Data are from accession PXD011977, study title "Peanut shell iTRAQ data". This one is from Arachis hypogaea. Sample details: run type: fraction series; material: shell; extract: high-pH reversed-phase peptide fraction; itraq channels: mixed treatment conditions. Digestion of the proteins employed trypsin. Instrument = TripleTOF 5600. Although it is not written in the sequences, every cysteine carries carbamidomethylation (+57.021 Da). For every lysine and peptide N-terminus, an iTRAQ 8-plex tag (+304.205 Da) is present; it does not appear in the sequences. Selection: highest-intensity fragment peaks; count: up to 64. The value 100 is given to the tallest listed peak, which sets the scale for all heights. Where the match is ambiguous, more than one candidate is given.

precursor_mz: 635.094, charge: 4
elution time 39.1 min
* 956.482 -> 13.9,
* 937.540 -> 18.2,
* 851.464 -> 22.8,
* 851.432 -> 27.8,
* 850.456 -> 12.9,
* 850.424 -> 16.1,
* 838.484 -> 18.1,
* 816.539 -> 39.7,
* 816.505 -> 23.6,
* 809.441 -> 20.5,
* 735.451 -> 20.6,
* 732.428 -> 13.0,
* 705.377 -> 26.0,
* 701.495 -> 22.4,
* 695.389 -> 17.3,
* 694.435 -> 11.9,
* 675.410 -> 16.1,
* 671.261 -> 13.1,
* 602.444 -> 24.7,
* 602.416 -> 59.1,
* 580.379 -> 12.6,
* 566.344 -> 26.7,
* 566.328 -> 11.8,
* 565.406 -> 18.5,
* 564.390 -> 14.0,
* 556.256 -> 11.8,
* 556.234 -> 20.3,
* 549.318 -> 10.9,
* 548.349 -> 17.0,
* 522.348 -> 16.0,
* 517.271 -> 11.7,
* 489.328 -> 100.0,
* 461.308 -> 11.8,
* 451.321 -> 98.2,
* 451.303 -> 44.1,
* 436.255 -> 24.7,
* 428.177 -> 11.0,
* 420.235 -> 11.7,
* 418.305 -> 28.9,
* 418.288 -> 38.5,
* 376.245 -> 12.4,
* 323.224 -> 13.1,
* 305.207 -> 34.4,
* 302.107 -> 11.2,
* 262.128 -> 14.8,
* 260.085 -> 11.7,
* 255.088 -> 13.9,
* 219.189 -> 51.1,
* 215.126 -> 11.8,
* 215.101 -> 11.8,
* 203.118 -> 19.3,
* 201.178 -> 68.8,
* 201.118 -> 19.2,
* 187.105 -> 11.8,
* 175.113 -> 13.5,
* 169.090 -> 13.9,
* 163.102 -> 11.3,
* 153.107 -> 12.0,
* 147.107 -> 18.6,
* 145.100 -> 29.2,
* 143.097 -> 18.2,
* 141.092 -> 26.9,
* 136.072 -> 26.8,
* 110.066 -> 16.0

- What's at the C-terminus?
  The residue is lysine (K).

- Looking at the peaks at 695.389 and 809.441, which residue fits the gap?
  The two peaks differ by 114.052; this matches asparagine (N), residue mass 114.043.

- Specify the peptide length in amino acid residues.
  Residue count: 18.

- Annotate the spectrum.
  451.321 = y1+, 566.344 = y2+, 695.389 = y3+, 809.441 = y4+, 956.482 = y5+, 705.377 = y9++, 489.328 = b2+, 602.416 = b3+, 701.495 = b4+, 816.505 = b5+, 549.318 = y2-NH3+, 428.177 = int(PASGD), 556.234 = int(PASGDQ)

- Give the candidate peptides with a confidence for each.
  1) LAIVDPASGDQPLFNEDK (prob. 99%)

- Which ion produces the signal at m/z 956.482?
  The peak at m/z 956.482 is y5+: the last 5 residues (FNEDK), charge 1+.

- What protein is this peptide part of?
  Asparagine synthetase [glutamine-hydrolyzing] (Ahy_A07g032414, A0A444YB10), residues 51 to 68.

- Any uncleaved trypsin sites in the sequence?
  None were missed.